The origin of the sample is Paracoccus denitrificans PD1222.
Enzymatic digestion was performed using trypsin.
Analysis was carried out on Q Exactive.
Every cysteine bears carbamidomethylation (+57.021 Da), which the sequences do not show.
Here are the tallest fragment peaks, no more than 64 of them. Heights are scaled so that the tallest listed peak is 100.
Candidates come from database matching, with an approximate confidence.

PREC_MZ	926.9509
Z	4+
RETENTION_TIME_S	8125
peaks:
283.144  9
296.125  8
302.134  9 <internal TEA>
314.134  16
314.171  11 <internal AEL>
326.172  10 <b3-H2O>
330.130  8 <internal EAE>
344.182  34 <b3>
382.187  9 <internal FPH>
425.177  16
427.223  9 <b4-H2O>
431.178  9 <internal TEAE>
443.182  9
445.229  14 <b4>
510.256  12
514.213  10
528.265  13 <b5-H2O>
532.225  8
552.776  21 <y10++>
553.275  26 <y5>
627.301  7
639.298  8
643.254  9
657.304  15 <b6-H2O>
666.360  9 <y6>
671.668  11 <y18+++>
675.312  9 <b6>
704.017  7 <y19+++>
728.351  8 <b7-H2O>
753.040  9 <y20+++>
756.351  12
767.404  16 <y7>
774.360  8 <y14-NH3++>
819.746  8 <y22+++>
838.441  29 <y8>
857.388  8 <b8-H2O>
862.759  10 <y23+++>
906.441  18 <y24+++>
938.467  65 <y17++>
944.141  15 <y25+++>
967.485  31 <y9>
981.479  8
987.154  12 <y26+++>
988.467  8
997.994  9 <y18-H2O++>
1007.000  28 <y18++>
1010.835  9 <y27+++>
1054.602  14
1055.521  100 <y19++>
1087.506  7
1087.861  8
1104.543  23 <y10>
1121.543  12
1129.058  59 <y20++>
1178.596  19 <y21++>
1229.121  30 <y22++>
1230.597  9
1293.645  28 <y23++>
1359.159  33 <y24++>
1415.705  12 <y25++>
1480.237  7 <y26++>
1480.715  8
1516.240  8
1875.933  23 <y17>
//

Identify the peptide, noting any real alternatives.
1. TLETTEAELMETVFPHPTLSEMLHEATLSAYGR | very strong, 99%

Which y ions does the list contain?
y5, y6, y7, y8, y9, y10, y17, y18, y19, y20, y21, y22, y23, y24, y25, y26 and y27.

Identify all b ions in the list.
b3, b4 and b6.

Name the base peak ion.
m/z 1055.521 is assigned as y19++, that is, the last 19 residues (PHPTLSEMLHEATLSAYGR), charge 2+.

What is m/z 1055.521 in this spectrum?
The peak at m/z 1055.521 comes from y19++, that is, the last 19 residues (PHPTLSEMLHEATLSAYGR), charge 2+.